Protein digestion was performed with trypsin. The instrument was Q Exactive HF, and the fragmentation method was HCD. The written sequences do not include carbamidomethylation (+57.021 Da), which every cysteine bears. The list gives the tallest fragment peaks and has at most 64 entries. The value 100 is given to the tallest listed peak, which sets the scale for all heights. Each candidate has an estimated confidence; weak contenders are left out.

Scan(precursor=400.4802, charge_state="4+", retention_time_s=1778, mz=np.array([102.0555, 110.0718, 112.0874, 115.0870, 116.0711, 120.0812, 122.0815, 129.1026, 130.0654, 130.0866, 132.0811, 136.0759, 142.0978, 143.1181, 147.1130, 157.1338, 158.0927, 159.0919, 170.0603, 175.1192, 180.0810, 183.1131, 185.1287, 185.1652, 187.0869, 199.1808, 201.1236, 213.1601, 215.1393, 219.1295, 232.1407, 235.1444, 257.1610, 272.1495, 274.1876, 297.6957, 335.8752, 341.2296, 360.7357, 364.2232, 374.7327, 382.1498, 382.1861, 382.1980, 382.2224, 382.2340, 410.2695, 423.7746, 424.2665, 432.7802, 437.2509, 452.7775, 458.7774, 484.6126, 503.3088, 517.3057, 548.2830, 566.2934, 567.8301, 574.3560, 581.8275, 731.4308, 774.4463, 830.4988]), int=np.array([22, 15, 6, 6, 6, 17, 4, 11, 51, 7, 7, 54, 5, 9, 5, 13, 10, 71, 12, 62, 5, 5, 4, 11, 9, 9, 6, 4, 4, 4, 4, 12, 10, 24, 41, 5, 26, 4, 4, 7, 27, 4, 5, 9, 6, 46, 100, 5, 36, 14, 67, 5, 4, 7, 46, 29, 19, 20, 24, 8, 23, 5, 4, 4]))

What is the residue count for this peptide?
13 residues.

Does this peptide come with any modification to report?
No, none to report.

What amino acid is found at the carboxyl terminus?
Residue: arginine (R).

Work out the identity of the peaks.
y1 175.12, y2 274.19, y3 437.25, y3^2+ 219.13, y4 566.29, b2 185.13, b3 341.23, b5^2+ 297.70, b7^2+ 374.73, b8^2+ 424.27, b9^2+ 517.31, b10^2+ 581.83, y1-17 158.09, y2-17 257.16, y4-18 548.28, b7-17 731.43, b8-17 830.50, a2 157.13, immonium E 102.06, immonium R-17 112.09, immonium Y 136.08, immonium W 159.09

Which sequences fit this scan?
AIRPRPGVWEYVR (0.99)

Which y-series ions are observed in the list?
y1, y2, y3 and y4.